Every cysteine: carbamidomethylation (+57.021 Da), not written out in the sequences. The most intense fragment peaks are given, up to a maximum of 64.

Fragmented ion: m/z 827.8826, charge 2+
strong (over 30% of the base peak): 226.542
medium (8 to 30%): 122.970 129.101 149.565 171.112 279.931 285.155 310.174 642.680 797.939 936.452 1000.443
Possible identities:
1) AVNAGQNPTMM(+15.99)DVYK: 0.45
2) AVNAGQNPTM(+15.99)MDVYK: 0.45
Localization is not certain.
Taxon: Fervidobacterium gondwanense | Observed mass: 1653.751 Da
Ion assignments under the best match:
936.452	y8-CH4SO
285.155	b3
1000.443	y8
171.112	b2
310.174	y2
129.101	y1-H2O

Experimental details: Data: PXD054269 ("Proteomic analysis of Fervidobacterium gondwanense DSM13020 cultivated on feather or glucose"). The sample was prepared from Fervidobacterium gondwanense DSM 13020. Sample conditions: strain: DSM 13020; genome: CP126501. Protein digestion was performed with trypsin. Data were collected on Orbitrap Exploris 480.